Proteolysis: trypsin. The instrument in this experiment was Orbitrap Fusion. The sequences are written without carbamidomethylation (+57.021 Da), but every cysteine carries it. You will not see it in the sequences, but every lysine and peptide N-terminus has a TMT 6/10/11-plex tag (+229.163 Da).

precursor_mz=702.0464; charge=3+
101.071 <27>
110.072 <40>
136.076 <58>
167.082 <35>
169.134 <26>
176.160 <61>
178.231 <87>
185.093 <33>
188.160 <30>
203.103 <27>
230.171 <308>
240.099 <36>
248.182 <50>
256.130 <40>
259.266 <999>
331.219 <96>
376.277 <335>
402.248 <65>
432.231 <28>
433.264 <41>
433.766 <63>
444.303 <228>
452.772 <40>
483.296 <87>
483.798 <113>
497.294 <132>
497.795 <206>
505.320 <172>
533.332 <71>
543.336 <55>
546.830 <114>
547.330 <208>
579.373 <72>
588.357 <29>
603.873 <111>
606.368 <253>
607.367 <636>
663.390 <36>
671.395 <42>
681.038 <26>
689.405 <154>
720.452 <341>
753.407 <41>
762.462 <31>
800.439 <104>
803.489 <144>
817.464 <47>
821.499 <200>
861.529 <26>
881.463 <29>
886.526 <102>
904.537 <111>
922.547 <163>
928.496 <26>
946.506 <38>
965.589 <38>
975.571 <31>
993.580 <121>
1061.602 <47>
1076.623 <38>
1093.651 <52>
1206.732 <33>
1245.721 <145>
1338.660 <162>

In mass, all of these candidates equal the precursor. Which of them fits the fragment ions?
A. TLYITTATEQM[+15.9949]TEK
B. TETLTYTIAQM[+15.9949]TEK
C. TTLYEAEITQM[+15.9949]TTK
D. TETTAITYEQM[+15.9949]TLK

Answer: A
Matched b and y ions per candidate: 12 for A, 6 for B, 2 for C and 2 for D.

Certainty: 99%
Assigned peaks:
b3	607.37
b4	720.45
y1	376.28
cleaved tag	230.17
y3	606.37
b2	444.30
b5	821.50
y2	505.32
b6	922.55
y4-CH4SO	689.41
b5-H2O	803.49
b7	993.58
b6-H2O	904.54
b1	331.22
a3	579.37
Y immonium	136.08
y5-CH4SO	817.46
y4	753.41
y6-CH4SO	946.51
a7	965.59
b8-H2O	1076.62
int TT-H2O	185.09
b7-H2O	975.57
y3-H2O	588.36
y5	881.46
y5-H2O^2+	432.23
Q immonium	101.07
int TT	203.10